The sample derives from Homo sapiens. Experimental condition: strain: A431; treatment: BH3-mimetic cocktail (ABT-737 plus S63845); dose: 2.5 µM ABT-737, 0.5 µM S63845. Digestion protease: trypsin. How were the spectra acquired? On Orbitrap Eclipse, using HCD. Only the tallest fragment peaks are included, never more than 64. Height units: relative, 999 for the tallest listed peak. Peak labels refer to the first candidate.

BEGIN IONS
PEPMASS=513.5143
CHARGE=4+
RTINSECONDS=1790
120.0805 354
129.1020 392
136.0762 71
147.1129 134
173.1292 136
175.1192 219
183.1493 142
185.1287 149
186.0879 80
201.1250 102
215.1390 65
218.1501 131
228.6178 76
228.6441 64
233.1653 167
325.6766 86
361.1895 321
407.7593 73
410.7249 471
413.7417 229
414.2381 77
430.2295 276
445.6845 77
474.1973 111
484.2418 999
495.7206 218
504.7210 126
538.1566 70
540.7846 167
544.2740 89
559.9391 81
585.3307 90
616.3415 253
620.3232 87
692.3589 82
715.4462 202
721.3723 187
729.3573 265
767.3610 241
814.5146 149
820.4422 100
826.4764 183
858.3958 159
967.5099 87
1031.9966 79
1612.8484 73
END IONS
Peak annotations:
147.1129 y1 +K
218.1501 y2 +A
430.2295 y4 +PD
544.2740 y5 +N
729.3573 y8 +GGA
858.3958 y9 +E
721.3723 b6
361.1895 b6^2+
820.4422 b7 +V
410.7249 b7^2+
484.2418 b8^2+ +M[Oxidation]
540.7846 b9^2+ +L
129.1020 y1-H2O
201.1250 y2-NH3
185.1287 int IA
186.0879 int AN
Suggested sequence: NRHEIAVM[Oxidation]LLEGGANPDAK (prob. 0.99)
Modified residues: oxidation on M8 | Intensity explained: 50% | Bonds covered: 10 of 18 | Protein: 26S proteasome non-ATPase regulatory subunit 10 (PSMD10, O75832) | Order not fixed by the main ion series: N1-A6, G12-A14, P16-D17